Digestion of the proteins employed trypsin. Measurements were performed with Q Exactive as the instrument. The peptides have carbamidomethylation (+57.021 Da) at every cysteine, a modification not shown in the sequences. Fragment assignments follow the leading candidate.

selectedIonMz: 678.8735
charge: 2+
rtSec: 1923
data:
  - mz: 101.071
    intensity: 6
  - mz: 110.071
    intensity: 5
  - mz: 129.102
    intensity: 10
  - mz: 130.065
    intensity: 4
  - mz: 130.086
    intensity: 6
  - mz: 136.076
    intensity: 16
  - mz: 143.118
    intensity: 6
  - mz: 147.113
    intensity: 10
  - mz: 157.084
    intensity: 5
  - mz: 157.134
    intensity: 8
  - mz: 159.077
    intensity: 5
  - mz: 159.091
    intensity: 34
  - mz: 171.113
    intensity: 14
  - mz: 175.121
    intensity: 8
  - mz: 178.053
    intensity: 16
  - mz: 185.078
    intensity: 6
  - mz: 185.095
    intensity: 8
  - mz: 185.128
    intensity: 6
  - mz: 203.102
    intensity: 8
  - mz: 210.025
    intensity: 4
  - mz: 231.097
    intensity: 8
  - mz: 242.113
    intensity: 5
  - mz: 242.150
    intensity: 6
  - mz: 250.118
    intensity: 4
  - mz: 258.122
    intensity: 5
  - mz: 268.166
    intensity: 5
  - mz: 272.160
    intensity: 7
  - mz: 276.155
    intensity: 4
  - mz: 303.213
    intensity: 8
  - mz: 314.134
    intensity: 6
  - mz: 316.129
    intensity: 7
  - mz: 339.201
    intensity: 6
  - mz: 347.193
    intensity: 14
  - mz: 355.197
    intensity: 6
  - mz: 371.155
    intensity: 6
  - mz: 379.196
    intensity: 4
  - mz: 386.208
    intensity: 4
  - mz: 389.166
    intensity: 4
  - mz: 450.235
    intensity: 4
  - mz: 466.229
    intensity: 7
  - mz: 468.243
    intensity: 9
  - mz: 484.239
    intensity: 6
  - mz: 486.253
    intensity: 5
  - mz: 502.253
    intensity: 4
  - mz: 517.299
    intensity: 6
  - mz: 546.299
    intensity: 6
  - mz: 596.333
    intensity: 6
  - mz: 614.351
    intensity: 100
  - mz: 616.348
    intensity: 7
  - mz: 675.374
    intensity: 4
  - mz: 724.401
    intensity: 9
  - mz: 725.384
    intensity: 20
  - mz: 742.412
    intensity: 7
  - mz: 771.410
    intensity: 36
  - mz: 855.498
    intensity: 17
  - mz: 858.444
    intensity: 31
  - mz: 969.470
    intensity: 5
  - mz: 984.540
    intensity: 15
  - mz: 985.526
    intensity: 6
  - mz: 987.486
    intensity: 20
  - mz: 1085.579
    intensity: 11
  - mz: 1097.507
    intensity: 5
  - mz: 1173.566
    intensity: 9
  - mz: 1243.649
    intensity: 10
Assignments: 147.11 y1, 276.16 y2, 347.19 y3, 517.30 y5, 614.35 y6, 742.41 y7, 855.50 y8, 984.54 y9, 1085.58 y10, 1243.65 y12, 171.11 b2, 272.16 b3, 502.25 b5, 129.10 y1-H2O, 130.09 y1-NH3, 596.33 y6-H2O, 724.40 y7-H2O, 355.20 b4-H2O, 484.24 b5-H2O, 725.38 b7-H2O, 143.12 a2, 157.13 internal LA-CO, 159.08 internal GT, 185.13 internal LA, 203.10 internal TT, 231.10 internal TE, 242.15 internal LQ, 268.17 internal PGL, 339.20 internal LQP, 389.17 internal GTTE, 468.24 internal ELQP, 101.07 Q immonium
Best candidate: IGTTELQPGLAEK - 99%
Chemical formula: C59H101N15O21
Mass error: +2.1 ppm
Share of listed intensity explained: 54%
Backbone bonds with an ion: 11 of 12
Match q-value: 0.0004
Observed mass: 1355.732 Da
Order not shown by the fragments: G9-L10